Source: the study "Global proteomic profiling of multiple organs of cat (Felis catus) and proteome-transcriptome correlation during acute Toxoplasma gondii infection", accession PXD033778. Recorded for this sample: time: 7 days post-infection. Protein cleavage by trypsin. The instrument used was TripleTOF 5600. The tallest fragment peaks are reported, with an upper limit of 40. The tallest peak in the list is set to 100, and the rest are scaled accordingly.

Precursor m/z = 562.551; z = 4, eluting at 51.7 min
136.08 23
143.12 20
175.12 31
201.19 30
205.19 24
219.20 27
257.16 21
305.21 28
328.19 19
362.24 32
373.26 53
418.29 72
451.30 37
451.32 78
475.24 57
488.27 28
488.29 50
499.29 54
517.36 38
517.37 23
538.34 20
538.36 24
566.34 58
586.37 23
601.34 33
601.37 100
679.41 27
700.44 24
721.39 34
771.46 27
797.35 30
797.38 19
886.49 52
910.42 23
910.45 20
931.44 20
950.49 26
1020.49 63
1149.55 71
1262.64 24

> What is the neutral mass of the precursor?
Neutral mass = 4 × (m/z − 1.00728) = 2246.175 Da.

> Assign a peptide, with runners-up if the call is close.
[+304.2054]-GHYTEGAELVDAVLDVVR
Posterior probability: 0.99
Other possibilities: none in contention

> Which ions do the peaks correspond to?
* 175.12 = y1 +R
* 373.26 = y3 +VV
* 488.29 = y4 +D
* 601.37 = y5 +L
* 700.44 = y6 +V
* 771.46 = y7 +A
* 886.49 = y8 +D
* 362.24 = b1 +[+304.2054]-G
* 499.29 = b2 +H
* 475.24 = b6^2
* 1020.49 = b7 +A
* 1149.55 = b8 +E
* 1262.64 = b9 +L
* 257.16 = y2-NH3
* 931.44 = b6-H2O
* 328.19 = int(LVD)

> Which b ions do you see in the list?
b1, b2, b6, b7, b8 and b9.

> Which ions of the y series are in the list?
y1, y3, y4, y5, y6, y7 and y8.